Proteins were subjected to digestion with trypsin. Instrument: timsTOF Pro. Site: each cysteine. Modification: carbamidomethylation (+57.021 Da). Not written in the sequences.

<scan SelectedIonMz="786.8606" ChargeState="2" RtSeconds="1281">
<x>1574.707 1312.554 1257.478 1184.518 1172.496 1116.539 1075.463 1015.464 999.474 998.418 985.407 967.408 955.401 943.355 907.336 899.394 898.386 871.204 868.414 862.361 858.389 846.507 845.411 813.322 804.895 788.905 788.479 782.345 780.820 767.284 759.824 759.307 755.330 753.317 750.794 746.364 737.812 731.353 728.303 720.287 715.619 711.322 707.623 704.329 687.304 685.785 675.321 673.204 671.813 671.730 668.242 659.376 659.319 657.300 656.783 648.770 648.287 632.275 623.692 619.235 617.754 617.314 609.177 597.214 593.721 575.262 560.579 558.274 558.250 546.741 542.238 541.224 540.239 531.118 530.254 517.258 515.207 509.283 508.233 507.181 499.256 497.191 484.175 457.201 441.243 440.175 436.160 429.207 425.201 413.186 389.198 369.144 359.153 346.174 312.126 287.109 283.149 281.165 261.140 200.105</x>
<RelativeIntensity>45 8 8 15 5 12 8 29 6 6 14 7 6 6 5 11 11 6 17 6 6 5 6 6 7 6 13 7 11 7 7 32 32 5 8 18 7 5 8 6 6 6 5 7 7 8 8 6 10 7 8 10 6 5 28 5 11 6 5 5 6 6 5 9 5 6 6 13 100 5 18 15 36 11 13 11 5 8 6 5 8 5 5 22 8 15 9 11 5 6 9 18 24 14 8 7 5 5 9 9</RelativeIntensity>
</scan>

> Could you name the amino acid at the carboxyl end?
E (glutamate).

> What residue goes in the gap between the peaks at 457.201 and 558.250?
The gap equals 101.049 and corresponds to threonine (T), which has a residue mass of 101.048.

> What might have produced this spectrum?
AQEQTPGDASAQQLE [almost certain, 99%]

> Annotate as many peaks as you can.
b2 = 200.105; y2 = 261.140; internal EQT = 359.153; y3 = 389.198; a4 = 429.207; b4-NH3 = 440.175; internal AQQL = 441.243; b4 = 457.201; y4-H2O = 499.256; y4 = 517.258; a5 = 530.254; b5-H2O = 540.239; b5-NH3 = 541.224; b5 = 558.250; y6 = 675.321; y7 = 746.364; b9 = 898.386; b9 M+1 = 899.394; b10-H2O = 967.408; b10 = 985.407; y10-NH3 = 998.418; y10 = 1015.464; b12 = 1184.518; b13 = 1312.554

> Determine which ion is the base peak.
The signal at m/z 558.250 corresponds to b5, namely the first 5 residues (AQEQT), charge 1+.

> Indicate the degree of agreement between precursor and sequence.
Computed m/z 786.8604, giving +0.2 ppm error.

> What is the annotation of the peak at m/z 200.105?
The signal at m/z 200.105 corresponds to b2, namely the first 2 residues (AQ), charge 1+.